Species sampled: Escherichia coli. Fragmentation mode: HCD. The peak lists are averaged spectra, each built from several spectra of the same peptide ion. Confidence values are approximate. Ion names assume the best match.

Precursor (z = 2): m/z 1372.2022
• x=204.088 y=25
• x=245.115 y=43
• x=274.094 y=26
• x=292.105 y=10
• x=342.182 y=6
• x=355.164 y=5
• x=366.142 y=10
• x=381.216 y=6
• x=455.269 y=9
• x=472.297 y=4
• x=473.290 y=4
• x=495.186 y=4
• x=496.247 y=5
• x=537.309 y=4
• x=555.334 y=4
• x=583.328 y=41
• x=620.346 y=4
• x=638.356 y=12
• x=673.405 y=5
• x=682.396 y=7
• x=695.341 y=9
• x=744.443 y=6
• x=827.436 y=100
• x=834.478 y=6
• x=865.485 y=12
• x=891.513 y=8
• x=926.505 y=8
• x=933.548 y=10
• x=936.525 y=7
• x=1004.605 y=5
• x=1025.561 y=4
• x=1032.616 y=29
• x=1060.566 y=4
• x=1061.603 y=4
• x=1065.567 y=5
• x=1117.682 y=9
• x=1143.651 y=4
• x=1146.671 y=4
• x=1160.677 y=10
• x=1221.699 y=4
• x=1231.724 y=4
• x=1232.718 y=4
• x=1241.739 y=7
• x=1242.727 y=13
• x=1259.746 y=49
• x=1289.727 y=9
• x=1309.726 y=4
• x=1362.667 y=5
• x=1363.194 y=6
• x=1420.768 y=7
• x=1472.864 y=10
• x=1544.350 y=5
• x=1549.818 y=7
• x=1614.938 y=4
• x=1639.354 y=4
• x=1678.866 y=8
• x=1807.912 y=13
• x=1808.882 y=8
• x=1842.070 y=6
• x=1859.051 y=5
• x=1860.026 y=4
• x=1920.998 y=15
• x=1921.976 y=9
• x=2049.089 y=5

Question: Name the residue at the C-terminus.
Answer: Arginine, symbol R.

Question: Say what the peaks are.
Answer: 473.290: y4+, 673.405: y6+ +TV, 744.443: y7+ +A, 891.513: y8+ +F, 1004.605: y9+ +L, 1117.682: y10+ +L, 1232.718: y11+ +D, 1289.727: y12+ +G, 1420.768: y13+ +M, 1549.818: y14+ +E, 1678.866: y15+ +E, 1807.912: y16+ +E, 1920.998: y17+ +L, 2049.089: y18+ +K, 1060.566: y19++ +A, 381.216: b4+, 496.247: b5+ +D, 695.341: b7+ +QA, 936.525: b9+ +KL, 1065.567: b10+ +E, 555.334: y5-NH3+, 1921.976: y17+ M+1

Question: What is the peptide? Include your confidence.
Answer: {"Q(-17.03)AVVDQAKLEEEMGDLLFATVNLAR": "99%"}

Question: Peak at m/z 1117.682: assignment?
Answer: For m/z 1117.682, the assignment is y10+: the last 10 residues (LLFATVNLAR), charge 1+.

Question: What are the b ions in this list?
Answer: b4, b5, b7, b9 and b10.

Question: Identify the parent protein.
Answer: Nucleoside triphosphate pyrophosphohydrolase (mazG, P0AEY3), residues 182 to 206.